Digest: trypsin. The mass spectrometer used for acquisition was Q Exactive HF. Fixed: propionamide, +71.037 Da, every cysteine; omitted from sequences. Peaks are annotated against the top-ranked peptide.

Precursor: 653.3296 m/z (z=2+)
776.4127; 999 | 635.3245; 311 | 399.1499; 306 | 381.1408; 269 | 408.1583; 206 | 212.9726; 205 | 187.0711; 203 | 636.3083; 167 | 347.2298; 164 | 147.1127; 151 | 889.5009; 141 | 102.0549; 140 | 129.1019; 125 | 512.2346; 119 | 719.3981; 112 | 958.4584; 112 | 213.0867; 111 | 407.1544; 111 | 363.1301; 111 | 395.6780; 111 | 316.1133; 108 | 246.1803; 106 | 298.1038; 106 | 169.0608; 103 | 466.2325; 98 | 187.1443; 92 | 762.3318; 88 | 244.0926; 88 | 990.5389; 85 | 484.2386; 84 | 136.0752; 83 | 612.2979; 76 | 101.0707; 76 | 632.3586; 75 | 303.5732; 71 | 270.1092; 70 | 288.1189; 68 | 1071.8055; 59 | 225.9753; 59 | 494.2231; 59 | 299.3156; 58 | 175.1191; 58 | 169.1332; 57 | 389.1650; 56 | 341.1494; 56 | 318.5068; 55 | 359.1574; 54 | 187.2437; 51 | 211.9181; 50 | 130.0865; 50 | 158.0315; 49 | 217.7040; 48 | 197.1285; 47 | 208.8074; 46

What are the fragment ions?
* 147.1127 = y1
* 246.1803 = y2
* 347.2298 = y3
* 632.3586 = y6
* 719.3981 = y7
* 776.4127 = y8
* 889.5009 = y9
* 990.5389 = y10
* 187.0711 = b2
* 316.1133 = b3
* 129.1019 = y1-H2O
* 130.0865 = y1-NH3
* 169.0608 = b2-H2O
* 298.1038 = b3-H2O
* 399.1499 = b4-H2O
* 512.2346 = b5-H2O
* 102.0549 = a1
* 288.1189 = a3

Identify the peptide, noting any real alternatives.
EGETIGSGEVTVK
Certainty: almost certain

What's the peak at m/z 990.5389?
Peak m/z 990.5389 -> y10: the last 10 residues (TIGSGEVTVK), charge 1+.

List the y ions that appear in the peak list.
y1, y2, y3, y6, y7, y8, y9 and y10.

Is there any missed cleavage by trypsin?
No.

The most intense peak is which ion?
For m/z 776.4127, the assignment is y8: the last 8 residues (GSGEVTVK), charge 1+.